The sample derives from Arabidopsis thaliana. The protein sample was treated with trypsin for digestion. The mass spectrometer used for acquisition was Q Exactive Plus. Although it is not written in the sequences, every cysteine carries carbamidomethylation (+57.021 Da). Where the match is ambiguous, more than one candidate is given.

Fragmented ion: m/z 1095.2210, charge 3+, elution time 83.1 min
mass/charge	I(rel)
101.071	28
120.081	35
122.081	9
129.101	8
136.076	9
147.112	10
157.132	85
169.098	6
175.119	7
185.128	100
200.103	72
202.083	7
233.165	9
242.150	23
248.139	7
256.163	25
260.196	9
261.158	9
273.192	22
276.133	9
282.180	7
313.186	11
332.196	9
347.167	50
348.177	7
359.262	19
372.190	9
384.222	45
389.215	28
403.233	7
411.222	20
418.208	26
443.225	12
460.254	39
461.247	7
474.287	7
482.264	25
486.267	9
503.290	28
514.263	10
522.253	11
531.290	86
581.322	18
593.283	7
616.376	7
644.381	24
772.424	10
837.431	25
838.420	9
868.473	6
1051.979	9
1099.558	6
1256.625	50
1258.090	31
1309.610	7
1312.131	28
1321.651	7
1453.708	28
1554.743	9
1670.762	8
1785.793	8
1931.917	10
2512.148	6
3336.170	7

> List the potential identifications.
* AIAQFIQPALEAVFDDTPKEFDSFEDVLK: 99%

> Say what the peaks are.
185.128 -> b(2); 531.290 -> b(5); 157.132 -> a(2); 200.103 -> internal-AQ; 347.167 -> internal-AQF; 1256.625 -> y(22)++; 384.222 -> b(4); 460.254 -> internal-IAQF; 120.081 -> immonium F; 101.071 -> immonium Q; 1453.708 -> y(12); 1312.131 -> y(23)-NH3++; 389.215 -> internal-QFI; 837.431 -> y(7); 256.163 -> b(3); 644.381 -> b(6); 242.150 -> internal-IQ; 411.222 -> internal-PALE; 359.262 -> y(3); 581.322 -> internal-PALEAV; 313.186 -> internal-IAQ; 147.112 -> y(1); 1931.917 -> y(16); 772.424 -> b(7); 514.263 -> b(5)-NH3; 276.133 -> internal-QF; 1554.743 -> y(13); 233.165 -> internal-FI-CO; 486.267 -> internal-FIQP; 260.196 -> y(2); 261.158 -> internal-FI; 129.101 -> y(1)-H2O; 474.287 -> y(4); 248.139 -> internal-QF-CO; 282.180 -> internal-PAL; 616.376 -> a(6); 169.098 -> internal-PA

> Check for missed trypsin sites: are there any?
Cleavage was missed after K19, for a total of 1.

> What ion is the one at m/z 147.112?
Identity of m/z 147.112: y(1) - the last residue (K), charge 1+.

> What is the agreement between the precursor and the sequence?
The calculated value is m/z 1095.2185, and the resulting error is +2.3 ppm.